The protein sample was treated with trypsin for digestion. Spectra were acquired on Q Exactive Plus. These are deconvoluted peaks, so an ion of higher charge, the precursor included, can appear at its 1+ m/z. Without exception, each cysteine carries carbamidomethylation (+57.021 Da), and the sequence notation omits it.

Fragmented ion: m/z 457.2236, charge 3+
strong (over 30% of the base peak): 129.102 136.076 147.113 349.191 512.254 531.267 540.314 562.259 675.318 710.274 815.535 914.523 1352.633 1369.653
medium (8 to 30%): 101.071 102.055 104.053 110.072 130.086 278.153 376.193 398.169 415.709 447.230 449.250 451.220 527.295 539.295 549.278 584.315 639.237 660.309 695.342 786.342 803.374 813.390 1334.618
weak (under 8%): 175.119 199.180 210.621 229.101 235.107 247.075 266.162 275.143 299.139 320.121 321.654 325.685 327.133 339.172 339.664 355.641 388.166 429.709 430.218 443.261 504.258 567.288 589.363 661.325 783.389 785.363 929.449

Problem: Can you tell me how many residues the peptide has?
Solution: 11 residues in total.

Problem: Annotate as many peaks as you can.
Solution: {"147.113": "y1", "278.153": "y2", "349.191": "y3", "512.254": "y4", "675.318": "y5", "803.374": "y6", "266.162": "b2", "567.288": "b5", "695.342": "b6", "429.709": "b7^2", "129.102": "y1-18", "130.086": "y1-17", "786.342": "y6-17", "210.621": "b4-18^2", "549.278": "b5-18", "275.143": "b5-18^2", "339.172": "b6-18^2", "339.664": "b6-17^2", "539.295": "a5", "451.220": "p-18^3", "1369.653": "p", "398.169": "int(YYA)", "101.071": "immonium Q", "102.055": "immonium E", "104.053": "immonium M", "110.072": "immonium H", "136.076": "immonium Y"}

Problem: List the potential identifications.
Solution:
1. HKATEQYYAMK	confident